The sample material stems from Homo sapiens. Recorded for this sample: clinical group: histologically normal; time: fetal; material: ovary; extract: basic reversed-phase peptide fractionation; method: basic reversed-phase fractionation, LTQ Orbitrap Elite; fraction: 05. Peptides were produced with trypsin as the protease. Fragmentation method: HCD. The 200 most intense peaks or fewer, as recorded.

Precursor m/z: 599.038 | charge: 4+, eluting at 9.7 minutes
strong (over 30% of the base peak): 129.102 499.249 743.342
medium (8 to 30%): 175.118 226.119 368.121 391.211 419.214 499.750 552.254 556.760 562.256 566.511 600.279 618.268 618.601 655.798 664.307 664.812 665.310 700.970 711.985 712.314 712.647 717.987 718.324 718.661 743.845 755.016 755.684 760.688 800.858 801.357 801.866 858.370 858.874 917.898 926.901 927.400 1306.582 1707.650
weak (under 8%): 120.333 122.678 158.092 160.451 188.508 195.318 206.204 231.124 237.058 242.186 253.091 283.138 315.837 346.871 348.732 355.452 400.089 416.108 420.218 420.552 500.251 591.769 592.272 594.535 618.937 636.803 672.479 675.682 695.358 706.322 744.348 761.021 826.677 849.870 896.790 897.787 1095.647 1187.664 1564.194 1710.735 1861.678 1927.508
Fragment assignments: y1+ +R 175.118, y7++ 391.211, y9++ +SE 499.249, y10++ +D 556.760, y12++ +QS 664.307, y14++ +GT 743.342, y15++ +D 800.858, y16++ +D 858.370, y17++ +H 926.901, y17+++ 618.268, y20+++ +GNK 717.987, y21+++ +K 760.688, b2+ +LK 242.186, y1-NH3+ 158.092, y11-NH3++ 591.769, y12-NH3++ 655.798, y13-NH3++ 706.322, y17-H2O++ 917.898, precursor-H2O++++ 594.535, int HD 253.091, int HDD 368.121, y9++ M+1 499.750, y9++ M+2 500.251, y11-NH3++ M+1 592.272, y17+++ M+1 618.601, y17+++ M+2 618.937, y12++ M+1 664.812, y12++ M+2 665.310, y20+++ M+1 718.324, y20+++ M+2 718.661, y14++ M+1 743.845, y14++ M+2 744.348, y21+++ M+1 761.021, y15++ M+1 801.357, y15++ M+2 801.866, y16++ M+1 858.874, y17++ M+1 927.400
Peptide: LKGNKHDDGTQSDSENAGAHRR
Match confidence: confident, 99%
Modifications: none; Backbone bonds with an ion: 11 of 21; From protein: Centrosomal protein of 170 kDa (CEP170, Q5SW79); Protein positions: 368-389; Measured neutral mass: 2392.123 Da; Residues whose order the peaks leave open: G3-K5, G9-T10, Q11-S12, S14-E15, N16-R21